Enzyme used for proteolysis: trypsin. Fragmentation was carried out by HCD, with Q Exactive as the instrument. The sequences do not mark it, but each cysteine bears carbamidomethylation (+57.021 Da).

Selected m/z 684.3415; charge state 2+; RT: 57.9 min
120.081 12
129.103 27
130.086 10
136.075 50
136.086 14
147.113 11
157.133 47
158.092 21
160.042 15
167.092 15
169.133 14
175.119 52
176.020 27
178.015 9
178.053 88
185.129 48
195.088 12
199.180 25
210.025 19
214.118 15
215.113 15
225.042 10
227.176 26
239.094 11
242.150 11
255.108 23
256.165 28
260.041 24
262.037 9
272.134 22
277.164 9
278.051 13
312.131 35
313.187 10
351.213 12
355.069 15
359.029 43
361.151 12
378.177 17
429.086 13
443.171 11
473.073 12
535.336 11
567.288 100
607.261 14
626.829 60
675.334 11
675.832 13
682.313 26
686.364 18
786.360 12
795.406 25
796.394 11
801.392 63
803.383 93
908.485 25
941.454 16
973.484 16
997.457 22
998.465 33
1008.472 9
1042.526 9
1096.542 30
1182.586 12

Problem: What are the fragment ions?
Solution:
175.119: y1
567.288: y5
682.313: y6
795.406: y7
908.485: y8
1096.542: y10
626.829: y11²⁺
272.134: b2
686.364: b6
801.392: b7
973.484: b9
158.092: y1-NH3
215.113: y2-NH3
378.177: y3-NH3
255.108: b2-NH3
312.131: b3-NH3
443.171: b4-NH3
675.334: precursor-H2O²⁺
675.832: precursor-NH3²⁺
199.180: internal-LI-CO
227.176: internal-LI
136.075: imm. Y

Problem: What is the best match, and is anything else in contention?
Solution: DRGMLIDATYGR (prob. 0.99)

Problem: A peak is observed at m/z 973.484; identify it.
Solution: At m/z 973.484 the ion is b9, which denotes the first 9 residues (DRGMLIDAT), charge 1+.

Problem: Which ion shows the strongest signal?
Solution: That peak, m/z 567.288, is y5: the last 5 residues (ATYGR), charge 1+.

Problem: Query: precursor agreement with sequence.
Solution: Calculated m/z: 684.3404; error: +1.5 ppm.